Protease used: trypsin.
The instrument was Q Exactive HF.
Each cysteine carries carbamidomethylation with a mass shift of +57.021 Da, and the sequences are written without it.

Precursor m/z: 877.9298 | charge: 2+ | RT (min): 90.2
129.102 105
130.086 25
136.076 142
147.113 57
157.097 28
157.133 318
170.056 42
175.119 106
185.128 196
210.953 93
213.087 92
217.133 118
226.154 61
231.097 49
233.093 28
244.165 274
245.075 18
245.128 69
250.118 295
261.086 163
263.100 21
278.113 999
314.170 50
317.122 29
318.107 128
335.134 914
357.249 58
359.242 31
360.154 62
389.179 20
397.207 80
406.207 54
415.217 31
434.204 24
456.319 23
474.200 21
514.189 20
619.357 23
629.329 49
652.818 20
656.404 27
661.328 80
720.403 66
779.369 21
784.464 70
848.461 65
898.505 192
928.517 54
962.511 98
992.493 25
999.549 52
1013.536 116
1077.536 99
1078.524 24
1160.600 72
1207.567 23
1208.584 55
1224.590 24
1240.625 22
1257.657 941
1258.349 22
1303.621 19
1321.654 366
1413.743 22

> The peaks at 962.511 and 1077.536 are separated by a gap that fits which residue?
The two peaks differ by 115.025; this matches aspartate (D), residue mass 115.027.

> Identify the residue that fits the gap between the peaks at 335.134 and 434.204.
Peak-to-peak difference 99.070; matches valine (V), residue mass 99.068.

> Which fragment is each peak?
175.12 (y1 +R); 359.24 (y3 +AI); 619.36 (y5 +IM(ox)); 720.40 (y6 +T); 848.46 (y8 +GA); 962.51 (y9 +N); 1077.54 (y10 +D); 1224.59 (y11 +F); 1321.65 (y12 +P); 661.33 (y12++); 278.11 (b2 +NY); 335.13 (b3 +G); 434.20 (b4 +V); 656.40 (y6-CH4SO); 784.46 (y8-CH4SO); 898.51 (y9-CH4SO); 1013.54 (y10-CH4SO); 1160.60 (y11-CH4SO); 1207.57 (y11-NH3); 1257.66 (y12-CH4SO); 1303.62 (y12-H2O); 629.33 (y12-CH4SO++); 652.82 (y12-NH3++); 1413.74 (y14-CH4SO); 261.09 (b2-NH3); 317.12 (b3-H2O); 318.11 (b3-NH3); 250.12 (a2); 406.21 (a4); 129.10 (int GV-CO); 157.10 (int GV); 157.13 (int AI-CO); 185.13 (int AI); 217.13 (int PF-CO); 245.13 (int PF); 263.10 (int FD); 360.15 (int PFD); 474.20 (int PFDN); 136.08 (immonium Y); 1078.52 (y10 M+1)

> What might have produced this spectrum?
NYGVPFDNGATIM(ox)AIR (secure)

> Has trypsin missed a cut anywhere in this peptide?
The peptide contains none.